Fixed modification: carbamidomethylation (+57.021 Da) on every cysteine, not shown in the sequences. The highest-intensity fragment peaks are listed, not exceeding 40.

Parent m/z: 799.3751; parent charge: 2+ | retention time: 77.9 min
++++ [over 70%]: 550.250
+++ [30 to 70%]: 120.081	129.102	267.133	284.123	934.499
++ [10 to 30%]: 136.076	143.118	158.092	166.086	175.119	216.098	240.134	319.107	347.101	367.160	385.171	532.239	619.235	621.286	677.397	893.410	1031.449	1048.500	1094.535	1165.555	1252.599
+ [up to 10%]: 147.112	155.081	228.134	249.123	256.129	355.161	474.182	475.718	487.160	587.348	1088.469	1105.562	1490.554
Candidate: ISQEEYLNAPGETF - likely
Observed mass: 1596.736 Da
Annotation: y1 = 166.086 | y2 = 267.133 | y5 = 550.250 | y6 = 621.286 | b9 = 1048.500 | y2-H2O = 249.123 | y5-H2O = 532.239 | internal PGE = 284.123 | internal APGE = 355.161 | internal PGET = 385.171 | internal SQEE = 474.182 | imm. F = 120.081 | imm. Y = 136.076

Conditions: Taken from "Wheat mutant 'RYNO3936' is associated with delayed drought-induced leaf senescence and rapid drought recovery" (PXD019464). The sample was obtained from Triticum aestivum. Sample details: material: leaf. Protein digestion was performed with trypsin. Acquisition instrument: Orbitrap Fusion.